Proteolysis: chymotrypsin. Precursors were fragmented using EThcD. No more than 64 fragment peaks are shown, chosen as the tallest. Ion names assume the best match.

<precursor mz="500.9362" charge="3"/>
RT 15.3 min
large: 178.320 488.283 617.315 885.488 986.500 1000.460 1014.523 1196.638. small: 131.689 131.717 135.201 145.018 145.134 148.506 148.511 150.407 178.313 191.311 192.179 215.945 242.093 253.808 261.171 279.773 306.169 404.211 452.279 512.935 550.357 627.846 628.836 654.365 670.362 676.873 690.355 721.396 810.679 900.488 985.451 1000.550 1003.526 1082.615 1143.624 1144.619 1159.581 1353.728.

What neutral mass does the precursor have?
1499.787 Da, calculated as (m/z − 1.00728) × 3.

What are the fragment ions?
488.28 -> c4 | 1014.52 -> z9 | 617.32 -> z5 | 1196.64 -> c11 | 885.49 -> c8 | 676.87 -> c12++ | 690.36 -> y6 | 306.17 -> z2 | 1353.73 -> y12-H2O | 1144.62 -> z10+H iso1 | 1143.62 -> z10+H | 628.84 -> z11++

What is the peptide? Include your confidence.
EVNKRPSGVPDRF (99%)

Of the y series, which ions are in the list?
y6.